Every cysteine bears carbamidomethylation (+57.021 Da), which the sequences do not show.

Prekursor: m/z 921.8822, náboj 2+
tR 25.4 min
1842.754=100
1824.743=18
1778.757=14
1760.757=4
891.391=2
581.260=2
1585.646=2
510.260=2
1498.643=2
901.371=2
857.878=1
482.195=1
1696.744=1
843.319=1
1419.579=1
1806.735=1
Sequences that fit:
- EQSHVM[Oxidation]DVM[Oxidation]EDSFTR (fairly confident, 90%)
Modified residues: oxidation on M6 and oxidation on M9; Precursor mass error: -3.3 ppm; Matched intensity: 72%; Cleavages seen: 7 of 14; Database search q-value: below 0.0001; Source protein: Clusterin (CLU, P17697); Position in protein: 162-176; Protein's organism: Bos taurus; Order not shown by the fragments: E1-Q2, M6-D7, M9-D11, S12-R15
Assigned peaks:
482.195,b4
510.260,y4
581.260,b5
843.319,b7
901.371,y7
1498.643,y12
1585.646,y13
1842.754,prec

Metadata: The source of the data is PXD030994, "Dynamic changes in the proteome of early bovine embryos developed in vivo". The sample is from Bos taurus. Protease: trypsin. Analysis was carried out on timsTOF Pro.